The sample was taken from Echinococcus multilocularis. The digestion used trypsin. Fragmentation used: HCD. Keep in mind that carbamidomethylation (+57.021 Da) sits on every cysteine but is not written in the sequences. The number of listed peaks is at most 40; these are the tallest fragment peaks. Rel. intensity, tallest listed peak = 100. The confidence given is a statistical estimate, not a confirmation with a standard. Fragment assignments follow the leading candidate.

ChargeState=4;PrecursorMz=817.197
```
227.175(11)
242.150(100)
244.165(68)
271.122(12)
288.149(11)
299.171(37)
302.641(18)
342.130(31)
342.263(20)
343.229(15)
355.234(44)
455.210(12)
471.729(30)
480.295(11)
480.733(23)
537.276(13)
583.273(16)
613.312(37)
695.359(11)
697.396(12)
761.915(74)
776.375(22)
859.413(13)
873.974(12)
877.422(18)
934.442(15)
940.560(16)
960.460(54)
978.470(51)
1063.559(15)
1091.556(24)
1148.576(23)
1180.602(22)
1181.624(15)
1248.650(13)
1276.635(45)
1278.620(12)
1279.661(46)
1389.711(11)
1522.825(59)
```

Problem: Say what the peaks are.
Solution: 227.175 [int. II], 242.150 [int. QI], 244.165 [y2], 271.122 [b2-NH3], 288.149 [b2], 299.171 [int. IGQ], 342.130 [int. PED], 355.234 [int. QII], 455.210 [int. IPED], 480.295 [y4], 480.733 [b8-H2O(2+)], 537.276 [b9-H2O(2+)], 583.273 [int. PEDLQ], 613.312 [b5], 695.359 [b12(2+)], 761.915 [y13(2+)], 776.375 [b6], 859.413 [b7-H2O], 873.974 [y15-NH3(2+)], 877.422 [b7], 940.560 [y8], 960.460 [b8-H2O], 978.470 [b8], 1063.559 [a9], 1091.556 [b9], 1148.576 [b10], 1276.635 [b11], 1389.711 [b12], 1522.825 [y13]

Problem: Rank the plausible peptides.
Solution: MRPVEYTTIGQIIQIPEDLQSFLLHVPK (confident, 99%)

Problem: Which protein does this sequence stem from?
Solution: Expressed conserved protein (EmuJ_000834600, A0A068Y7I5), residues 93 to 120.

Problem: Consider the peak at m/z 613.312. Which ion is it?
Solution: Ion: b5. m/z: 613.312. Corresponds to the first 5 residues (MRPVE), charge 1+.

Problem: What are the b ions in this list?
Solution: b2, b5, b6, b7, b8, b9, b10, b11 and b12.

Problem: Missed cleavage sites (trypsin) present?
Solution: None.